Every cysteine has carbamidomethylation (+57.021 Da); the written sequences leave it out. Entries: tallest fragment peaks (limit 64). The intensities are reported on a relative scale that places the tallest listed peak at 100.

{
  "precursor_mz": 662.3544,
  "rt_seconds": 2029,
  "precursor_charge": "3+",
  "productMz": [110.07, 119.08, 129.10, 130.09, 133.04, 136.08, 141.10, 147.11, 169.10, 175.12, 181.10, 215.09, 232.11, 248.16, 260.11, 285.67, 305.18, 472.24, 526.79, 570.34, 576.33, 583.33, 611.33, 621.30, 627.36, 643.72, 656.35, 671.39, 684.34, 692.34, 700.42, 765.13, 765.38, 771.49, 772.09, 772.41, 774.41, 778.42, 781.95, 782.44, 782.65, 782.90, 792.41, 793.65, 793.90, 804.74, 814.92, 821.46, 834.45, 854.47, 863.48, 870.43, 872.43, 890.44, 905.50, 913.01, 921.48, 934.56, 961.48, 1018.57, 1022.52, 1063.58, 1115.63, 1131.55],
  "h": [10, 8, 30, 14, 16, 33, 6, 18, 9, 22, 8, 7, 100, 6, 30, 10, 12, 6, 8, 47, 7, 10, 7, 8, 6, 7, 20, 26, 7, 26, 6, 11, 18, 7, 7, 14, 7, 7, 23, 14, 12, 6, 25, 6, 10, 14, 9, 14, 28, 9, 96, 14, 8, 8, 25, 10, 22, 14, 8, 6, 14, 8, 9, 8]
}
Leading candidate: CVYYRKPLLESGTLGTK
ID confidence: 0.99
Formula: C89H145N23O26S
Mass error: -1.9 ppm
Matched intensity: 51%
Cleavages seen: 12 of 16
Neutral mass: 1984.041 Da
Residues the ladder does not order: R5-K6, E10-S11, G12-L14
What each peak is:
y1-H2O	129.10
y1-NH3	130.09
a1	133.04
immonium Y	136.08
y1	147.11
a2	232.11
y2	248.16
b2	260.11
y3	305.18
y6	576.33
YYRK internal	611.33
prec-H2O+++	656.35
y13++	700.42
y8-H2O	774.41
y14++	781.95
y8	792.41
y15-H2O++	854.47
y15++	863.48
b6	870.43
y9	905.50
y16++	913.01
y10	1018.57
y11	1115.63
Probable co-eluting peptide: KNNTYAPTATSYTPNLAR/3 at m/z 661.67, with y1 175.12, y5 570.34, y6 671.39, b6 692.34, y7 834.45, b8 890.44, y8 921.48, b9 961.48, y9 1022.52

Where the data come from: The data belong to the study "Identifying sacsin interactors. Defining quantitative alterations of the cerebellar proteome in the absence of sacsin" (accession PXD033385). Species listed for the study: Homo sapiens and Mus musculus. Experimental condition: strain: C57BL/6; material: cerebellum; genotype: wild type; extract: whole tissue lysate (8 M urea); method: Orbitrap Exploris 480. Peptides were generated by digestion with trypsin. The data were collected using HCD fragmentation.